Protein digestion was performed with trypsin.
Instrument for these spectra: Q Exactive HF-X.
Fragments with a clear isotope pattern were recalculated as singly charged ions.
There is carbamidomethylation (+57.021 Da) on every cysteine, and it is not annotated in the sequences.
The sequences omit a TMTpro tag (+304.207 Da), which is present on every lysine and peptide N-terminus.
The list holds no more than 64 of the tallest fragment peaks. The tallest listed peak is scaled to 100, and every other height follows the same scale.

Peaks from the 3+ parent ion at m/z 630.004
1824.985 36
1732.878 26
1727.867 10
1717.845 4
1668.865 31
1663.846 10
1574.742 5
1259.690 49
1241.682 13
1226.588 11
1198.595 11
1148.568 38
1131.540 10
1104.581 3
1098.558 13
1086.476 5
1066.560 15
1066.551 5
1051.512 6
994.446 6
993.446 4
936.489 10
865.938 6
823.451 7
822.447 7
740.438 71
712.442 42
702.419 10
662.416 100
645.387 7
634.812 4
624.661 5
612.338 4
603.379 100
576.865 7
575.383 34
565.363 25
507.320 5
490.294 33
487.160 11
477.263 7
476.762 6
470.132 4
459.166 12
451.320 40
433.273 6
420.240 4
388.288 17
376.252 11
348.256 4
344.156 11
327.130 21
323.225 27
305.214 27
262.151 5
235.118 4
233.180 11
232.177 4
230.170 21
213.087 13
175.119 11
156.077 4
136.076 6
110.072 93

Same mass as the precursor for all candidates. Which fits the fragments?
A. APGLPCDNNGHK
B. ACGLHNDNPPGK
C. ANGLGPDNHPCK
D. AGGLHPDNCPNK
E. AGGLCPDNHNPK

Option D: AGGLHPDNCPNK.

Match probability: 0.99
Ions assigned: 110.072 immonium H; 213.087 internal PD; 235.118 internal HP; 305.214 tag ion; 327.130 internal PDN; 348.256 a1; 376.252 b1; 433.273 b2; 451.320 y1; 476.762 b7^2; 487.160 internal PDNC; 490.294 b3; 565.363 y2; 575.383 a4; 603.379 b4; 645.387 y3-NH3; 662.416 y3; 712.442 a5; 740.438 b5; 822.447 y4; 823.451 y4+i; 936.489 y5; 1051.512 y6; 1066.560 b8; 1131.540 y7-NH3; 1148.568 y7; 1198.595 a9; 1226.588 b9